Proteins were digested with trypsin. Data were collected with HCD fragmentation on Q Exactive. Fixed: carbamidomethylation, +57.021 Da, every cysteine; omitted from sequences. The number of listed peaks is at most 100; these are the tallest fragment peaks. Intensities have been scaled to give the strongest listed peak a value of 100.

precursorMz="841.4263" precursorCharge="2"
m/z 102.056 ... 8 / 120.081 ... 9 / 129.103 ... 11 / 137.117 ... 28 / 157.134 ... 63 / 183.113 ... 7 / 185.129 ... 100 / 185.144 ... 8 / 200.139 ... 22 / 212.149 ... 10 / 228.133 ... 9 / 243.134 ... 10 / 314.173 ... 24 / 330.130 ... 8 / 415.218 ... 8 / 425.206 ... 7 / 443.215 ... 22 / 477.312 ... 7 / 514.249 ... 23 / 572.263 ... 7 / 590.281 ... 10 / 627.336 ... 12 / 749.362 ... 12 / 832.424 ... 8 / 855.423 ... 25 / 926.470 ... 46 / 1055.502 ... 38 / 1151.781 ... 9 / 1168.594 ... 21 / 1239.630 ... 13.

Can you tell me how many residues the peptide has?
Residues: 14.

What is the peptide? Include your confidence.
ALEEALEAK[+8.0142]EEFER[+10.0083] (99%)

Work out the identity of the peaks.
b2 at 185.129, a2 at 157.134, y7 at 926.470, y8 at 1055.502, y6 at 855.423, b3 at 314.173, b5 at 514.249, b4 at 443.215, y9 at 1168.594, y10 at 1239.630, b13^2 at 749.362, b6 at 627.336, y4 at 590.281, int. LE at 243.134, F immonium at 120.081, a4 at 415.218, p-18^2 at 832.424, E immonium at 102.056, int. EEA at 330.130, b4-18 at 425.206, y4-18 at 572.263

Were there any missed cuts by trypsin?
Zero.

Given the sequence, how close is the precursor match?
m/z (calc) = 841.4236; error = +3.3 ppm.

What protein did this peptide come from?
Myosin-10 (MYH10, P35580, Homo sapiens), residues 1491 to 1504.